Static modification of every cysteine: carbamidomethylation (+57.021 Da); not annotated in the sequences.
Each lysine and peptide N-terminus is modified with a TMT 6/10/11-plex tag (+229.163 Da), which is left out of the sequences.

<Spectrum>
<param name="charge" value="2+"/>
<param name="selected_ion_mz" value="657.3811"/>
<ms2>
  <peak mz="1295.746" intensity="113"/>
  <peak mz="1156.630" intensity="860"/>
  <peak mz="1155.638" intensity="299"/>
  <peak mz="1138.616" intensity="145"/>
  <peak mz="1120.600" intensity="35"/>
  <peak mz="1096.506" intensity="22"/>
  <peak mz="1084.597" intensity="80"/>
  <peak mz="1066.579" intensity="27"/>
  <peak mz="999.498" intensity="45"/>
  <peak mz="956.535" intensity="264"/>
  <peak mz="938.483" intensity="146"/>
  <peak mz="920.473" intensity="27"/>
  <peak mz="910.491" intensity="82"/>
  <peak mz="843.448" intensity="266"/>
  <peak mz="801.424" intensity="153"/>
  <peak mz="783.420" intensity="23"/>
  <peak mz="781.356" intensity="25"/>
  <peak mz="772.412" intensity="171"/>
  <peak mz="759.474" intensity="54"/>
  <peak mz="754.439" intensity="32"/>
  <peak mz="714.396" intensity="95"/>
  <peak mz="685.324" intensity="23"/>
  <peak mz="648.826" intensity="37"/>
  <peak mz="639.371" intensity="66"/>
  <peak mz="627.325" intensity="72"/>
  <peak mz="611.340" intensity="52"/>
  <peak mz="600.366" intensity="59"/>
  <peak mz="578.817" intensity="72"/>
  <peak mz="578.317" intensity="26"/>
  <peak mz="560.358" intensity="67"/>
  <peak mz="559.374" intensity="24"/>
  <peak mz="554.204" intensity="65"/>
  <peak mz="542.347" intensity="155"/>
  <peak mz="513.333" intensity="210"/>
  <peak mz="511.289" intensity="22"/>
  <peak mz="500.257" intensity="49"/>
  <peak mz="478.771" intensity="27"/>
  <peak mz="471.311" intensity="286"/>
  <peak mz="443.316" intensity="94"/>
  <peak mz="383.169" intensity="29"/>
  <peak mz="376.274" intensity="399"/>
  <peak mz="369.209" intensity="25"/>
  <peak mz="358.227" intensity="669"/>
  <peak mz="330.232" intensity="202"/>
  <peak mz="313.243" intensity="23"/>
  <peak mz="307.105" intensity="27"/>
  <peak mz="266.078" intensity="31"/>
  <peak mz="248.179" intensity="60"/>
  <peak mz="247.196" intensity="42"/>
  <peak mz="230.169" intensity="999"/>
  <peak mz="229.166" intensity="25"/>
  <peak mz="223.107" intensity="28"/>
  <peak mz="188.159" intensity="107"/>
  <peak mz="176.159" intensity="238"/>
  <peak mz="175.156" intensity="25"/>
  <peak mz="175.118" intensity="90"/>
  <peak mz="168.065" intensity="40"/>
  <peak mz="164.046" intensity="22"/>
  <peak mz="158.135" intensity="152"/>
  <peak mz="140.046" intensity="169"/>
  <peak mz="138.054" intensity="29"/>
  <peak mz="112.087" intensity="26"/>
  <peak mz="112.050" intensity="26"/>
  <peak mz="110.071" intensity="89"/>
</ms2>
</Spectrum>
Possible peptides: {"QIADGSHK": "99%"}
Chemical formula: C51[13C]8H98N14[15N]2O17
Calculated mass: 1312.7505 Da
Precursor error: -2.2 ppm
Share of listed intensity explained: 56%
Protein: Uncharacterized protein (NEMVEDRAFT_v1g112267, A7SBH3)
Residues: 400-407
Species: Nematostella vectensis
Marked peaks:
230.169 tag ion
358.227 b1
376.274 y1
471.311 b2
843.448 y6
956.535 y7
513.333 y2
330.232 a1
772.412 y5
542.347 b3
801.424 b6
938.483 b7
714.396 b5
443.316 a2
110.071 Imm-H
910.491 a7
639.371 y4-H2O
600.366 y3
478.771 y7^2
920.473 b7-H2O
783.420 b6-H2O

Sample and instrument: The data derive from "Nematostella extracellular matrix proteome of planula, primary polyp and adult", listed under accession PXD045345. Taxonomy: Nematostella vectensis. Sample conditions: material: decellularized mesoglea (extracellular matrix). Enzyme: trypsin. The mass spectrometer used for acquisition was Q Exactive.